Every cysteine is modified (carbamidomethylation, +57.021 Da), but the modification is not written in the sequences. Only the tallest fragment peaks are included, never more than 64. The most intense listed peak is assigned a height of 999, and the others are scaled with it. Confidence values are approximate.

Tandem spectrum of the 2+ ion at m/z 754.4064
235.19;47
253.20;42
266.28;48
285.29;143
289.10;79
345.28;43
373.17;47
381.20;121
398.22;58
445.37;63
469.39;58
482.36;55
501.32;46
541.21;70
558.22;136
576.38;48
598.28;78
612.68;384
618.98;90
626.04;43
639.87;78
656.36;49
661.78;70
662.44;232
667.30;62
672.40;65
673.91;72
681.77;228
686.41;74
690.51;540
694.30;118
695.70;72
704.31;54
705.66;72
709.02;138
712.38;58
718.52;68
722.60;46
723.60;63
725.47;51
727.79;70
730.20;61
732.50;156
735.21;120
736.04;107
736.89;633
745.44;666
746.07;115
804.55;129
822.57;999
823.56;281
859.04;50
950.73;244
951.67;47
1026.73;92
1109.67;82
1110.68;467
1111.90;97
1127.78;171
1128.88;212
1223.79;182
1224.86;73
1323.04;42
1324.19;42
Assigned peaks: 482.36 [y4] | 725.47 [y7 +GSV] | 822.57 [y8 +P] | 950.73 [y9 +K] | 1110.68 [y10 +C] | 1223.79 [y11 +L] | 612.68 [y11(2+)] | 285.29 [b3 +GQV] | 398.22 [b4 +L] | 558.22 [b5 +C] | 686.41 [b6 +K] | 1026.73 [b10] | 1127.78 [b11 +T] | 681.77 [b13(2+) +PH] | 266.28 [y2-H2O] | 804.55 [y8-H2O] | 1109.67 [b11-H2O] | 381.20 [y3 or b4-NH3] | 745.44 [p-H2O(2+)] | 951.67 [y9 iso1]
Shortlist:
1. GQVLCKPGSVTPHK [0.99]
Modified residues: only the fixed ones | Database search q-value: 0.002 | Neutral mass: 1506.798 Da

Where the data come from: The proteins had been digested by trypsin. Low-resolution MS/MS; allow 0.5 m/z on fragment masses.